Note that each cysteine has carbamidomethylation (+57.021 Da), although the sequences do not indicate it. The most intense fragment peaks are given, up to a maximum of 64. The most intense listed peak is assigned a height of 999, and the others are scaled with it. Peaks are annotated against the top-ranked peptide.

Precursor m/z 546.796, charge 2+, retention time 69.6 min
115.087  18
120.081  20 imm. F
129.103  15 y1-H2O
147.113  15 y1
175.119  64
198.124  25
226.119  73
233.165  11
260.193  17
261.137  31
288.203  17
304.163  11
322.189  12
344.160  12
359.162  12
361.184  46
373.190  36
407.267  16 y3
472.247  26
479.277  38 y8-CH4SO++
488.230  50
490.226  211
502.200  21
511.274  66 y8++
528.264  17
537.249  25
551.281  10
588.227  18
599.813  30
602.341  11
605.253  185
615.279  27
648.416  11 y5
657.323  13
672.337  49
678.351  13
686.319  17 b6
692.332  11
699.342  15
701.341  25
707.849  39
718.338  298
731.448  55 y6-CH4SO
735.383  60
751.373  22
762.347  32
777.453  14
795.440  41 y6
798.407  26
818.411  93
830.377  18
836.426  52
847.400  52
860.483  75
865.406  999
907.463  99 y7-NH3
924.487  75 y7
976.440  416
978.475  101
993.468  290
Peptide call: APEM(ox)QIFLK
Conf.: 90%
Calculated mass: 1091.5685 Da
Matched intensity: 11%
Cleavages seen: 6 of 8
Protein match: Heat shock protein 90, putative (BN1205_104350, B9QJS4)
Position in protein: 600-608
Organism: Toxoplasma gondii
Order not shown by the fragments: Q5-I6, F7-L8

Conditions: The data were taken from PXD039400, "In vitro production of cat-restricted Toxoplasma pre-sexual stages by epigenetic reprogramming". Species listed for the study: Homo sapiens and Toxoplasma gondii RH. Protease for the digest: trypsin. Which instrument? Q Exactive HF.